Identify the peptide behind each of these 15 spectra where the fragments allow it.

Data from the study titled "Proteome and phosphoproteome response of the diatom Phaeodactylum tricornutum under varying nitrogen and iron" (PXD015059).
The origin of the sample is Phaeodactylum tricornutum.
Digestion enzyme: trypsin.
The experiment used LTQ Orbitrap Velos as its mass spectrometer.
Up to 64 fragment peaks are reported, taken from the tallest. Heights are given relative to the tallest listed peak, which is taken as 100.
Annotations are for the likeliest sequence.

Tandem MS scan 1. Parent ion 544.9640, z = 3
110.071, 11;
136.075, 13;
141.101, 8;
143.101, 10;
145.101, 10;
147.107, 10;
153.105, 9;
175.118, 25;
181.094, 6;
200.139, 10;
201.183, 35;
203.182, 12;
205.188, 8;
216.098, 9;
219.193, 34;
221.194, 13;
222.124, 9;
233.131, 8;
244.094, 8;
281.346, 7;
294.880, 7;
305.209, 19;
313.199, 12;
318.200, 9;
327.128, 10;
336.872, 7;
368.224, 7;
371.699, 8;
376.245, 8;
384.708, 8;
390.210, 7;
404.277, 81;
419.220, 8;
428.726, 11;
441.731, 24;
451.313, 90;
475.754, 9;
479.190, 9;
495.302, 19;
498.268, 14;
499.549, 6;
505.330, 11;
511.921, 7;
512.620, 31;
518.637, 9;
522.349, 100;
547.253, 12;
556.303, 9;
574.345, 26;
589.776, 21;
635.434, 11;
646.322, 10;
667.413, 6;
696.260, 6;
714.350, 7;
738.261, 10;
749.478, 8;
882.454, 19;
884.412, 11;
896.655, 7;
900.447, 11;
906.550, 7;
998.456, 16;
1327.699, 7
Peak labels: y1 +K(+304.21) 451.313 | y2 +A 522.349 | y3 +L 635.434 | y4 +N 749.478 | b1 +(+304.21)-V 404.277 | b2 +T 505.330 | b5 +S(+79.97)PD 884.412 | b6 +N 998.456 | b3-H3PO4 574.345 | int. PDN 327.128 | cleaved tag 305.209
Peptide candidates:
1. (+304.21)-VTS(+79.97)PDNLAK(+304.21) (fairly confident)
Modified residues: an iTRAQ 8-plex tag on the N-terminus, phosphorylation on S3 and an iTRAQ 8-plex tag on K9
Explained intensity: 39%
Bond coverage: 6 of 8
Taxon: Phaeodactylum tricornutum
Measured neutral mass: 1631.870 Da

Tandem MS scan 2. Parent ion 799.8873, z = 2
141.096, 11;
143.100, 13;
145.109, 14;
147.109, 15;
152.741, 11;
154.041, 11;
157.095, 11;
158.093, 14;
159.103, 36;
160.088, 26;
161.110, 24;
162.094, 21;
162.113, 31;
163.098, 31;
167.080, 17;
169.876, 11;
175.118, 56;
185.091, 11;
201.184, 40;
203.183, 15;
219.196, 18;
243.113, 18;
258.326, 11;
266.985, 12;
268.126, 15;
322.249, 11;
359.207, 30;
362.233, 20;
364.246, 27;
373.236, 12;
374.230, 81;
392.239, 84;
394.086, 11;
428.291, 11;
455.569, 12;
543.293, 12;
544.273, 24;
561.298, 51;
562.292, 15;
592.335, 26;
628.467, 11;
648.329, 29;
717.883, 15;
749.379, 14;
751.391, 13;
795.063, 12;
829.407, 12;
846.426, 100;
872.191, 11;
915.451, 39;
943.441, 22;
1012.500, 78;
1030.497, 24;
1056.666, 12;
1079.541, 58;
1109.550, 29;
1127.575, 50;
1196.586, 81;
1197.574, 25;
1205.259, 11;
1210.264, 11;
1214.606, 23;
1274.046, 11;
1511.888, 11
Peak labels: no ion series assigned
Peptide candidates: no reliable match
Measured neutral mass: 1597.760 Da

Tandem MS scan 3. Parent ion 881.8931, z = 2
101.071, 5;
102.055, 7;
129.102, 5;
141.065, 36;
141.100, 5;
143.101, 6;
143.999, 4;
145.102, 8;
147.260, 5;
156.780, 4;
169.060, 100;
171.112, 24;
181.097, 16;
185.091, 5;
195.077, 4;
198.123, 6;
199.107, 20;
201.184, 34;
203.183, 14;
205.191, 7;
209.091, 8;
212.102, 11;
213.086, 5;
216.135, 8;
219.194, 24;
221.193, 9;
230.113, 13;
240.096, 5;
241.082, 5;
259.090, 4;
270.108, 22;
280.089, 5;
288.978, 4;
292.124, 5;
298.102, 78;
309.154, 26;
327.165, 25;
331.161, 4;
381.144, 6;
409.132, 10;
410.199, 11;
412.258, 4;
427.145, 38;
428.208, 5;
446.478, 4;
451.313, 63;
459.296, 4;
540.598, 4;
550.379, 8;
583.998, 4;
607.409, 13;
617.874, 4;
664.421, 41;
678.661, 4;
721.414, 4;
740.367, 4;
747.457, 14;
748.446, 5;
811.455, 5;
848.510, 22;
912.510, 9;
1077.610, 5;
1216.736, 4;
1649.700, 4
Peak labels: y1 +K(+304.21) 451.313 | y2 +V 550.379 | y4 +GG 664.421 | y5 +M(+15.99) 811.455 | y6 +T 912.510 | y5-CH4SO 747.457 | y6-CH4SO 848.510 | y8-CH4SO 1077.610 | y11-NH3++ 740.367 | b2-H3PO4 169.060 | b3-H3PO4 298.102 | b4-H3PO4 427.145 | int. PT-CO 171.112 | int. PT-H2O 181.097 | int. PT 199.107 | int. TQ-H2O 212.102 | int. TQ 230.113 | int. EE 259.090 | int. PTQ-H2O 309.154 | int. PTQ 327.165 | int. PTQT 428.208 | imm Q 101.071 | imm E 102.055
Peptide candidates:
1. (+42.01)-S(+79.97)GEEPTQTM(+15.99)GGVK(+304.21) (confident)
Modified residues: acetylation on the N-terminus, phosphorylation on S1, oxidation on M9 and an iTRAQ 8-plex tag on K13
Explained intensity: 62%
Bond coverage: 5 of 12
Taxon: Phaeodactylum tricornutum
Measured neutral mass: 1761.772 Da

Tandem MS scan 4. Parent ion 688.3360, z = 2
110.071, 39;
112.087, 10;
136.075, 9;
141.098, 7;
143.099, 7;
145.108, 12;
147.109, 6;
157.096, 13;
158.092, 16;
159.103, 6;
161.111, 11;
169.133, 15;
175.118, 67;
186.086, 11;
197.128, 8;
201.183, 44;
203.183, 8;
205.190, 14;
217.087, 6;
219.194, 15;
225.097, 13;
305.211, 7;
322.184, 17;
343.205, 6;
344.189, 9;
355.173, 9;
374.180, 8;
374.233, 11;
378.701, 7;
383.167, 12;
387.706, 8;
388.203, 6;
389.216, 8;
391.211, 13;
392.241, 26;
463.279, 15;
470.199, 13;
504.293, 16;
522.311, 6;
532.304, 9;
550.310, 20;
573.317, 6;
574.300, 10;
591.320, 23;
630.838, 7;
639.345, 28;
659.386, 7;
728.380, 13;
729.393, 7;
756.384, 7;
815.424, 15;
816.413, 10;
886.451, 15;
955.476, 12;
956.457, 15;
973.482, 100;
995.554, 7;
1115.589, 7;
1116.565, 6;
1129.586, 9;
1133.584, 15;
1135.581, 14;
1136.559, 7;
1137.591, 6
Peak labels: y1 +R 175.118 | y2 +F 322.184 | b1 +(+304.21)-S 392.241 | b2 +A 463.279 | b3 +S 550.310 | b4++ +H 344.189 | b5++ +S 387.706 | y1-NH3 158.092 | y3-H3PO4 391.211 | y4-H3PO4 504.293 | y5-H3PO4 591.320 | y6-H3PO4 728.380 | y7-H3PO4 815.424 | y8-H3PO4 886.451 | b3-H2O 532.304 | b5-H2O 756.384 | b5-H2O++ 378.701 | a3 522.311 | p-H3PO4++ 639.345 | int. SH 225.097 | int. ASHS 383.167 | imm H 110.071 | imm R-NH3 112.087 | cleaved tag 305.211
Peptide candidates:
1. (+304.21)-SASHSIS(+79.97)FR (fairly confident)
Modified residues: an iTRAQ 8-plex tag on the N-terminus and phosphorylation on S7
Explained intensity: 45%
Bond coverage: 7 of 8
Taxon: Phaeodactylum tricornutum
Measured neutral mass: 1374.657 Da

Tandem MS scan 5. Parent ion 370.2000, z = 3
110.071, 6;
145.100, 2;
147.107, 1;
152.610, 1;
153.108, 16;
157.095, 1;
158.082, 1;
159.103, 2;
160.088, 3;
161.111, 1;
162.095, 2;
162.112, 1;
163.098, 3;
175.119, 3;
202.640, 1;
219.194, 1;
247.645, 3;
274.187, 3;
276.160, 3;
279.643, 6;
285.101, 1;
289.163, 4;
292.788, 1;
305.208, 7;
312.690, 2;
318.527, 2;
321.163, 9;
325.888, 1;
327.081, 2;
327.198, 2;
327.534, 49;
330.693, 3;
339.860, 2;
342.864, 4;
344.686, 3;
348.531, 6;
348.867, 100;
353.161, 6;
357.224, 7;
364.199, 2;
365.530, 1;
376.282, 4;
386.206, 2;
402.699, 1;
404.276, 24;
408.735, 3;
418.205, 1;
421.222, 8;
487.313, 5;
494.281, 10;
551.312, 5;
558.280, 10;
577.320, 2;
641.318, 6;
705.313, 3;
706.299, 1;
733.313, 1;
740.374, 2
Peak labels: no ion series assigned
Peptide candidates: unassigned
Measured neutral mass: 1107.578 Da

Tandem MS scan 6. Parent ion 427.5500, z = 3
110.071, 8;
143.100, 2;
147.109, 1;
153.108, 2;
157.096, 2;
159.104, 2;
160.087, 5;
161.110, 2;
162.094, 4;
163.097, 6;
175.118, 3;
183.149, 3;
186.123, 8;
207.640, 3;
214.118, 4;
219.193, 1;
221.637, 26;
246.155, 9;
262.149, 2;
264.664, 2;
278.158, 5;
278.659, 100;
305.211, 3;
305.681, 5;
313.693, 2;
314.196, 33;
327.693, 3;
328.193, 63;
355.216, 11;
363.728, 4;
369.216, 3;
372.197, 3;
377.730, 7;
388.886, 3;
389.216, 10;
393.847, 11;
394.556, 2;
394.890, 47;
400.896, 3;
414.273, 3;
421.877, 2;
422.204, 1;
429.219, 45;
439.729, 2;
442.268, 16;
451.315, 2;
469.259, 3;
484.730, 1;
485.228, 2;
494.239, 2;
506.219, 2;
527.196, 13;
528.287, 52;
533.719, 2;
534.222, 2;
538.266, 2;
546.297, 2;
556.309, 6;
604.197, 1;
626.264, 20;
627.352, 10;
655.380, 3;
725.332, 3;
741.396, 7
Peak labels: no ion series assigned
Peptide candidates: no peptide assigned
Measured neutral mass: 1279.628 Da

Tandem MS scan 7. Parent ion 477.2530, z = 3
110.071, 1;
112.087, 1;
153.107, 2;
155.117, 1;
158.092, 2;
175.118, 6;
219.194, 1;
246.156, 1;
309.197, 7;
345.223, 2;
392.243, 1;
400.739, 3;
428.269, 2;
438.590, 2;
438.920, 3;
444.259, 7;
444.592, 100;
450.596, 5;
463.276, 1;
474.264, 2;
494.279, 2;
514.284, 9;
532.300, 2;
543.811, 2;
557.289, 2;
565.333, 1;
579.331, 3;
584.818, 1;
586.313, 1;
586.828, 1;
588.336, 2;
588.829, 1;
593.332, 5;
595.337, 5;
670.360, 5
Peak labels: y1 +R 175.118 | y2 +A 246.156 | y3 +V 345.223 | y4 +E 474.264 | y7++ +IGR 400.739 | b1 +(+304.21)-S 392.243 | b2 +A 463.276 | y1-NH3 158.092 | y6-NH3 670.360 | b3-H3PO4 532.300 | b7-H3PO4++ 494.279 | b8-H3PO4++ 543.811 | b9-H3PO4++ 579.331 | p-H3PO4+++ 444.592 | imm R-NH3 112.087
Peptide candidates:
1. (+304.21)-SAS(+79.97)IGREVAR (fairly confident)
Modified residues: an iTRAQ 8-plex tag on the N-terminus and phosphorylation on S3
Explained intensity: 69%
Bond coverage: 7 of 9
Taxon: Phaeodactylum tricornutum
Measured neutral mass: 1428.737 Da

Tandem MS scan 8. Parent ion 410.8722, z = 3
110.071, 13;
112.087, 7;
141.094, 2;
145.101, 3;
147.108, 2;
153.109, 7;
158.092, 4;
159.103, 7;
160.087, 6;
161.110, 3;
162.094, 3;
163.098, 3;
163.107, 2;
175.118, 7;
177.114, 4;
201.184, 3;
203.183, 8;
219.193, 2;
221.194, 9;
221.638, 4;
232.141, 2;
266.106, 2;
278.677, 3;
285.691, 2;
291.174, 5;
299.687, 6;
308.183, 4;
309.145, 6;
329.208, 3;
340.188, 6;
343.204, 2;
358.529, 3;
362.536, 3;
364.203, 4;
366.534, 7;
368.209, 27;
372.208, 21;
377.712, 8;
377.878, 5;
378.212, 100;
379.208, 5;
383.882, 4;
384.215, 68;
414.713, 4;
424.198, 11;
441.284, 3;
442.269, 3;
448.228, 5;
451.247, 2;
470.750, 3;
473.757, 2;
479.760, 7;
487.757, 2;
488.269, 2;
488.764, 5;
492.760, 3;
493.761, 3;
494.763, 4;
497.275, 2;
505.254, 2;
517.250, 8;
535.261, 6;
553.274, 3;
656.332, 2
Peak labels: y1 +R 175.118 | y2 +G 232.141 | y3 +F 379.208 | b1 +(+304.21)-H 442.269 | b1++ 221.638 | b2++ +R 299.687 | b3++ +S 343.204 | y1-NH3 158.092 | y4-H3PO4 448.228 | y5-H3PO4 535.261 | b2-NH3++ 291.174 | b4-H3PO4++ 377.712 | b5-H3PO4++ 451.247 | b6-H3PO4++ 479.760 | p-H3PO4+++ 378.212 | imm H 110.071 | imm R-NH3 112.087
Peptide candidates:
1. (+304.21)-HRSS(+79.97)FGR (leaning)
Measured neutral mass: 1229.595 Da

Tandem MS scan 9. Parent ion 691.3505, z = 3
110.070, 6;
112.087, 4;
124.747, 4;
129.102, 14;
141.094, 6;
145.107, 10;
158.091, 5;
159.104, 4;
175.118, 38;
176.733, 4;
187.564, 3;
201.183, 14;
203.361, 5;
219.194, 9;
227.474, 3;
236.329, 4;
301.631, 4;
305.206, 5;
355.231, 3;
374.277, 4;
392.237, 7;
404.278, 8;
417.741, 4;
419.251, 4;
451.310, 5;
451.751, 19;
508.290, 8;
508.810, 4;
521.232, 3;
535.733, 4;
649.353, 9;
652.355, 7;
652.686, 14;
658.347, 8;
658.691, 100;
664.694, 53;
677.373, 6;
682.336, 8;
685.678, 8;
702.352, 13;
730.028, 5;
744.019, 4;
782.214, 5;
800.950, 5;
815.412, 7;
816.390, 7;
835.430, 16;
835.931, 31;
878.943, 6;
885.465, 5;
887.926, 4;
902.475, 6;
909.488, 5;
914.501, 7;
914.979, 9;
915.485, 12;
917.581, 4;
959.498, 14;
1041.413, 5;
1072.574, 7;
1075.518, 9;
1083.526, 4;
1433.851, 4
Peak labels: y1 +R 175.118 | y7 702.352 | y9 +SI 902.475 | y10 +G 959.498 | y11 +I 1072.574 | b1 +(+304.21)-S 392.237 | b4 +VGE 677.373 | y1-NH3 158.091 | y13-H3PO4++ 649.353 | b6-H3PO4++ 451.751 | b7-H3PO4++ 508.290 | p-H3PO4+++ 658.691 | p-NH3+++ 685.678 | imm R-NH3 112.087
Peptide candidates:
1. (+304.21)-SVGERS(+79.97)IGSIGQVAGDR (fairly confident)
Modified residues: an iTRAQ 8-plex tag on the N-terminus and phosphorylation on S6
Explained intensity: 39%
Bond coverage: 7 of 16
Taxon: Phaeodactylum tricornutum
Measured neutral mass: 2071.030 Da

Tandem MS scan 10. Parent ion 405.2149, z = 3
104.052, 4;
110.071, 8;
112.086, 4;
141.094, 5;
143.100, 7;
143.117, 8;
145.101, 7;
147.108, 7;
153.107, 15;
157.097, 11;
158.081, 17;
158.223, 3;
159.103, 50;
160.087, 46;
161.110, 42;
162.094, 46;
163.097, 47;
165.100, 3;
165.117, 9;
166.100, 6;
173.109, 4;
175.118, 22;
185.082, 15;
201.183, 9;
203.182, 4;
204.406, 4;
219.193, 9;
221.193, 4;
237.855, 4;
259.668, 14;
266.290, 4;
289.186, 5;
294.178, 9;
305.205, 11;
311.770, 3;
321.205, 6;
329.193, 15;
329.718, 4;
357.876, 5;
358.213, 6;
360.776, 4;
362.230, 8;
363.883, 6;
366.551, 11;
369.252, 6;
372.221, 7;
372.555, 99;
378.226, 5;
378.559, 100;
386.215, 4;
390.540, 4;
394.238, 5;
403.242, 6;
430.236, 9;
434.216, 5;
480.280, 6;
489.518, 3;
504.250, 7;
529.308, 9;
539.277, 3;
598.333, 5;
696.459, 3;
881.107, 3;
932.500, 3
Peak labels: y1 +R 175.118 | y3 +PG 329.193 | y3++ 165.100 | y4 +T 430.236 | y5 +V 529.308 | b1 +(+304.21)-G 362.230 | b2++ +R 259.668 | y6-H3PO4 598.333 | b3-H3PO4++ 294.178 | b5-H3PO4++ 394.238 | b5-H2O++ 434.216 | p-H3PO4+++ 372.555 | imm R-NH3 112.086
Peptide candidates:
1. (+304.21)-GRS(+79.97)VTPGR (leaning)
Measured neutral mass: 1212.623 Da

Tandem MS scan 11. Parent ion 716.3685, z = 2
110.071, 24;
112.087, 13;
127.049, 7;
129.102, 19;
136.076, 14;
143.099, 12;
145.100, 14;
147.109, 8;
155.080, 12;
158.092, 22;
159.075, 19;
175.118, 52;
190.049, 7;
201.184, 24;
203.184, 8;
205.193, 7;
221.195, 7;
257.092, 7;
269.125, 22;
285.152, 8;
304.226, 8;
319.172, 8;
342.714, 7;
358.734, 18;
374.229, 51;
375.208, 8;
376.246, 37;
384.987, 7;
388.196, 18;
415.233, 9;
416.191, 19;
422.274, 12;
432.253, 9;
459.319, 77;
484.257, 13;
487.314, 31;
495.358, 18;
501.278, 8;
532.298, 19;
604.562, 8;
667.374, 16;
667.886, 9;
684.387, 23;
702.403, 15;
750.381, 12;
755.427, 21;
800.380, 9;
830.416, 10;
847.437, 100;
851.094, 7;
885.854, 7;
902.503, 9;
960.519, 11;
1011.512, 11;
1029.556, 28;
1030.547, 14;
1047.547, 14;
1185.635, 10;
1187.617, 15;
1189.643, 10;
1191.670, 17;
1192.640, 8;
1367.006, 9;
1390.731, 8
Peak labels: y1 +R 175.118 | y3 +GS 319.172 | y4 +L 432.253 | y7 +GNF 750.381 | y8 +P 847.437 | y9 +L 960.519 | y1-NH3 158.092 | y8-NH3 830.416 | b2-H3PO4 487.314 | b5-H3PO4 755.427 | b6-H3PO4 902.503 | p-H3PO4++ 667.374 | int. PGN 269.125 | int. PGNF 416.191 | imm R-NH3 112.087
Peptide candidates:
1. (+304.21)-S(+79.97)LPGNFLGSR (confident)
Modified residues: an iTRAQ 8-plex tag on the N-terminus and phosphorylation on S1
Explained intensity: 33%
Bond coverage: 6 of 9
Taxon: Phaeodactylum tricornutum
Measured neutral mass: 1430.722 Da

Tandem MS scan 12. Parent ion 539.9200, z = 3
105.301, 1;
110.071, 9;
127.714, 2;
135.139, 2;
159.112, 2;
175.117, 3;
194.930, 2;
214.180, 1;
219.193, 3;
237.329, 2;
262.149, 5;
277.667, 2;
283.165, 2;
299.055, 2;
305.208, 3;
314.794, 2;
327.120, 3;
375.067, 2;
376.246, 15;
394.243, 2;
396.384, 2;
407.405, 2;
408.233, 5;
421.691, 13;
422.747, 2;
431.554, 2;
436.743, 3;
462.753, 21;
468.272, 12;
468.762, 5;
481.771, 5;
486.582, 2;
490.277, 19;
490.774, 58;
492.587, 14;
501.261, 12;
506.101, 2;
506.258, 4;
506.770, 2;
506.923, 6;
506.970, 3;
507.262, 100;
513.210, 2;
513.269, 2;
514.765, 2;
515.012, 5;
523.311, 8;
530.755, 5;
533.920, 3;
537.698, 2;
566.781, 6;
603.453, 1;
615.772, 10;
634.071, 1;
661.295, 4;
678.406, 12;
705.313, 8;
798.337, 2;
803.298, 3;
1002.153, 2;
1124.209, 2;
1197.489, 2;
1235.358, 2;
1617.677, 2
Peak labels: y1 +R 175.117 | y2 +S 262.149 | y7 803.298 | b1 +(+304.21)-Y 468.272 | b3 +PL 678.406 | b4++ +H 408.233 | b5++ +G 436.743 | y7-H3PO4 705.313 | y8-H3PO4++ 421.691 | p-H3PO4+++ 507.262 | p-H2O+++ 533.920 | imm H 110.071 | cleaved tag 305.208
Peptide candidates:
1. (+304.21)-YPLHGSETS(+79.97)SR (doubtful)
2. (+304.21)-YPLHGS(+79.97)ETSSR (doubtful)
3. (+304.21)-YPLHGSET(+79.97)SSR (doubtful)
The doubt is over which residue is modified.
Measured neutral mass: 1616.738 Da

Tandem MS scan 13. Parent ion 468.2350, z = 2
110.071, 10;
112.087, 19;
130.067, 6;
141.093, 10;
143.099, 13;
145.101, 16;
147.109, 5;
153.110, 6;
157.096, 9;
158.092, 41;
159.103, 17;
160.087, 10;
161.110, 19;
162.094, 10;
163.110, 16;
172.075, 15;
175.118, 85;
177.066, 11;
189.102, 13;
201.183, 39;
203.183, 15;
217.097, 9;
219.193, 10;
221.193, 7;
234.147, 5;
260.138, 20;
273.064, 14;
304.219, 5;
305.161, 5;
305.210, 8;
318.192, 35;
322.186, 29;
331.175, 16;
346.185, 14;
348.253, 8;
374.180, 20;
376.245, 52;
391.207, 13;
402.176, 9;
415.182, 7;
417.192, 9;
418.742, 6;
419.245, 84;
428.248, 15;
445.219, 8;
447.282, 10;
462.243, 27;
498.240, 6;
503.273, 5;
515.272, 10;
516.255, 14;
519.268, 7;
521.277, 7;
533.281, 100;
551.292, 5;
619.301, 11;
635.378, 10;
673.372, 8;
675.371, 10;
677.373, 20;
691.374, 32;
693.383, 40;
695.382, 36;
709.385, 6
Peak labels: no ion series assigned
Peptide candidates: no confident match
Measured neutral mass: 934.455 Da

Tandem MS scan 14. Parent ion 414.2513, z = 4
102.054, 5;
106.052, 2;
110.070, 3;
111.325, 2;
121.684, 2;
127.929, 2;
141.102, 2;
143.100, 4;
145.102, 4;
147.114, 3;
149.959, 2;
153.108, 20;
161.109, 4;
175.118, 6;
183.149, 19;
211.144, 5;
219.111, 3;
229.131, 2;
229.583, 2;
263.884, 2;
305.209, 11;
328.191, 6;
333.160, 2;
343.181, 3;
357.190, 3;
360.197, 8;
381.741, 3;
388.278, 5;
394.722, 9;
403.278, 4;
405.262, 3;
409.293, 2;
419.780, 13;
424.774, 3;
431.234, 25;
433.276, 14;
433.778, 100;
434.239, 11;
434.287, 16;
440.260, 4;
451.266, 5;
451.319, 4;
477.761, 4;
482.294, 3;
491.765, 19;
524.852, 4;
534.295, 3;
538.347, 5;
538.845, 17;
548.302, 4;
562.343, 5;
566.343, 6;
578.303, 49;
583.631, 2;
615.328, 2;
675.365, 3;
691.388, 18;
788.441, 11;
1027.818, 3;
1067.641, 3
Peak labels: y1 +R 175.118 | y3 +NA 360.197 | y4 +A 431.234 | y5 +F 578.303 | y6 +L 691.388 | y7 +P 788.441 | y7++ 394.722 | b2++ +(+304.21)-EK(+304.21) 433.778 | b4++ +PL 538.845 | y2-NH3 229.131 | b2-H2O++ 424.774 | int. PL-CO 183.149 | int. PL 211.144 | int. FA 219.111 | imm E 102.054 | cleaved tag 305.209
Peptide candidates:
1. (+304.21)-EK(+304.21)PLFANAR (fairly confident)
Modified residues: an iTRAQ 8-plex tag on the N-terminus and an iTRAQ 8-plex tag on K2
Explained intensity: 58%
Bond coverage: 6 of 8
Taxon: Phaeodactylum tricornutum
Measured neutral mass: 1652.976 Da

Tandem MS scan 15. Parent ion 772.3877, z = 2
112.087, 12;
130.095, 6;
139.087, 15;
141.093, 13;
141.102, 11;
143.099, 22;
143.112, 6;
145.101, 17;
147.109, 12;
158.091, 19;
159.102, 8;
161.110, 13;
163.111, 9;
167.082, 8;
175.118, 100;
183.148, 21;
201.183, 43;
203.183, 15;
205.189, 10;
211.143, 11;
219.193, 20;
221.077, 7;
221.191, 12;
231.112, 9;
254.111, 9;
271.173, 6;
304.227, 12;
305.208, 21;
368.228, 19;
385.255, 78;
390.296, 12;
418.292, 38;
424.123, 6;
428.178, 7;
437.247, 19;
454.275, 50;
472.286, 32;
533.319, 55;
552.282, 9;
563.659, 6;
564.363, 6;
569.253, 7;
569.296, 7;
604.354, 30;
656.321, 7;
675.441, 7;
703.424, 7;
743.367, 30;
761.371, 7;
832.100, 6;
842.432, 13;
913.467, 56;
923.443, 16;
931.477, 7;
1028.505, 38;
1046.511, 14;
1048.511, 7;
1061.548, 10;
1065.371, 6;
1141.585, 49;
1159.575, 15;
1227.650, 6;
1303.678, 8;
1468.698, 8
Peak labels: y1 +R 175.118 | y3 +PI 385.255 | b1 +(+304.21)-I 418.292 | b2 +D 533.319 | b3 +A 604.354 | b4 +V 703.424 | y1-NH3 158.091 | y2-NH3 271.173 | y3-NH3 368.228 | y4-H3PO4 454.275 | y5-H3PO4 569.296 | y6-H3PO4 656.321 | y7-H3PO4 743.367 | y8-H3PO4 842.432 | y9-H3PO4 913.467 | y10-H3PO4 1028.505 | b8-H3PO4 1061.548 | a1 390.296 | int. PI-CO 183.148 | int. PI 211.143 | imm R-NH3 112.087 | cleaved tag 305.208
Peptide candidates:
1. (+304.21)-IDAVSSDS(+79.97)PIR (fairly confident)
2. (+304.21)-IDAVSS(+79.97)DSPIR (doubtful)
The doubt is over which residue is modified.
Modified residues: an iTRAQ 8-plex tag on the N-terminus and phosphorylation on S8
Explained intensity: 55%
Bond coverage: 6 of 10
Taxon: Phaeodactylum tricornutum
Measured neutral mass: 1542.761 Da